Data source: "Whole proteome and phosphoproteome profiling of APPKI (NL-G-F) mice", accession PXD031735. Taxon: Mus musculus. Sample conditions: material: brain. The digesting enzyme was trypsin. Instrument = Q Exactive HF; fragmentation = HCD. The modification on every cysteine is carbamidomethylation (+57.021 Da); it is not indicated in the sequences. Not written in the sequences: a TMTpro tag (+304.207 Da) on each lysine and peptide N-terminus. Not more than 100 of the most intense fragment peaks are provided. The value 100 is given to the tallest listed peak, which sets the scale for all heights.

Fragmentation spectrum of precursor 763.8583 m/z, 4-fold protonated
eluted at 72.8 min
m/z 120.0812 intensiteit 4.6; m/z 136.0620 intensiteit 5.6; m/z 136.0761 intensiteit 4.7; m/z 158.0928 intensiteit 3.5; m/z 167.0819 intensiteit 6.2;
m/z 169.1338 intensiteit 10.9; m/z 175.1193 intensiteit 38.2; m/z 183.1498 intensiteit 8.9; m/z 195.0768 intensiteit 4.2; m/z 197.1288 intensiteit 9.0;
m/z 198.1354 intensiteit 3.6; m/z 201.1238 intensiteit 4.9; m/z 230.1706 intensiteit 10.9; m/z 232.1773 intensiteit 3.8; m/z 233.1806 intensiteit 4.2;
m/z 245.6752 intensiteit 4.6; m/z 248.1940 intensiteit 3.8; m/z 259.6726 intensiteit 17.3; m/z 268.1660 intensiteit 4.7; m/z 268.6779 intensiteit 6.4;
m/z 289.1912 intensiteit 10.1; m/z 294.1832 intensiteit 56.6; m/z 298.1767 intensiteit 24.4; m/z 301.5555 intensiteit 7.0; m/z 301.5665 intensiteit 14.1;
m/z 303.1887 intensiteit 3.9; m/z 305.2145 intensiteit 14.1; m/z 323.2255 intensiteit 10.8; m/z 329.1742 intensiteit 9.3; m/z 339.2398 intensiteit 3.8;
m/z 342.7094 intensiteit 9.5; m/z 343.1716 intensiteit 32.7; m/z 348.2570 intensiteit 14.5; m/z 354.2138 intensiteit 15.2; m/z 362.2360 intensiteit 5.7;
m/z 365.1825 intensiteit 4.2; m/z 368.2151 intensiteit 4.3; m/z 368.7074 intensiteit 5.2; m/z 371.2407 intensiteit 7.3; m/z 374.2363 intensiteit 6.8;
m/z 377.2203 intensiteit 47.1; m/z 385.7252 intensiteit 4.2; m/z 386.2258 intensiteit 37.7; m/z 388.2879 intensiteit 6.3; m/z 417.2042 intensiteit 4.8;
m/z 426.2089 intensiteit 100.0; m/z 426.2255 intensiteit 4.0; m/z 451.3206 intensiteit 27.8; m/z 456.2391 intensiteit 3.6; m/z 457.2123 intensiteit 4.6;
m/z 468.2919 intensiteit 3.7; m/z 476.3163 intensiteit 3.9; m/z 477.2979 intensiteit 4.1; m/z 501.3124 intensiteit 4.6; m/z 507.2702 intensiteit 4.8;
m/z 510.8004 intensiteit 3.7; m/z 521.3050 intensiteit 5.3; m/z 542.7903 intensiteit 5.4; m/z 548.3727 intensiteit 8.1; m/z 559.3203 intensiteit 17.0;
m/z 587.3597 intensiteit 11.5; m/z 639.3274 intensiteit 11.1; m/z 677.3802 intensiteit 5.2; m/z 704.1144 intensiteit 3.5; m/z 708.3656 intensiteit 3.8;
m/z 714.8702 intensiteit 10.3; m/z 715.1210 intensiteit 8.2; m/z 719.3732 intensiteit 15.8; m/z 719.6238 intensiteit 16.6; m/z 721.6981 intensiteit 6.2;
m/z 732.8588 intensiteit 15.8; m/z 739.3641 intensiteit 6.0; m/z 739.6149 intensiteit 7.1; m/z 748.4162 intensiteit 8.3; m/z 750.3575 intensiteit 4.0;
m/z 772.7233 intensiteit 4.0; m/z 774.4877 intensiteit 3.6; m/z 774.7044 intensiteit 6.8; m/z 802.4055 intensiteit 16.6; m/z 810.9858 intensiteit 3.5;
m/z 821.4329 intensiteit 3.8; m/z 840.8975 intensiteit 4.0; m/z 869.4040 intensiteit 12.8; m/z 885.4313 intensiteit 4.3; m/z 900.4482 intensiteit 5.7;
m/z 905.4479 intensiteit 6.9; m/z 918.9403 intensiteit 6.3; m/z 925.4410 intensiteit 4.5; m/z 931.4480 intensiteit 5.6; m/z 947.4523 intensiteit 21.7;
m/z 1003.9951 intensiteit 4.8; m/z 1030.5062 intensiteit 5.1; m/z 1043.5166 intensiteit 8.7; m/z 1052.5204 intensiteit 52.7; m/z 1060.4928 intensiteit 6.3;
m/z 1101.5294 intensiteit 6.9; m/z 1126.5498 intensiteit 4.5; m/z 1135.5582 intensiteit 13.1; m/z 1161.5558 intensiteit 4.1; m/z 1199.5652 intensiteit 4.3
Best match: GRS[Phospho]PS[Phospho]PLGVGSETFREEGGESTPVR - confident, 99%
Calculated monoisotopic mass: 3051.4025 Da
Mass error: +0.5 ppm
Share of listed intensity explained: 53%
Protein match: Microtubule cross-linking factor 1 (Mtcl1, Q3UHU5)
Protein positions: 1797-1821
Observed mass: 3051.404 Da
Stretches of unproven order: P4-S5, S11-E12, T13-R15, G18-E20, S21-T22, P23-V24
Interpreted peaks: imm. F 120.0812 | y1-NH3+ 158.0928 | int PV-CO 169.1338 | y1+ 175.1193 | int PV 197.1288 | b2++ 259.6726 | int PLG 268.1660 | b3-H3PO4++ 294.1832 | int TPV 298.1767 | intact tag 305.2145 | b4-H3PO4++ 342.7094 | b3++ 343.1716 | y3-NH3+ 354.2138 | b1+ 362.2360 | y3+ 371.2407 | b5-H3PO4++ 426.2089 | b2-NH3+ 501.3124 | y5+ 559.3203 | b3-H3PO4+ 587.3597 | y13++ 732.8588 | precursor-H3PO4++++ 739.3641 | precursor-H3PO4++++ iso1 739.6149 | y8+ 802.4055 | y15++ 840.8975 | y16++ 869.4040 | y17++ 918.9403 | y9+ 931.4480 | y18++ 947.4523 | y19++ 1003.9951 | y20-H2O++ 1043.5166 | y20++ 1052.5204 | y10+ 1060.4928 | y22-H3PO4++ 1135.5582 | y11-NH3+ 1199.5652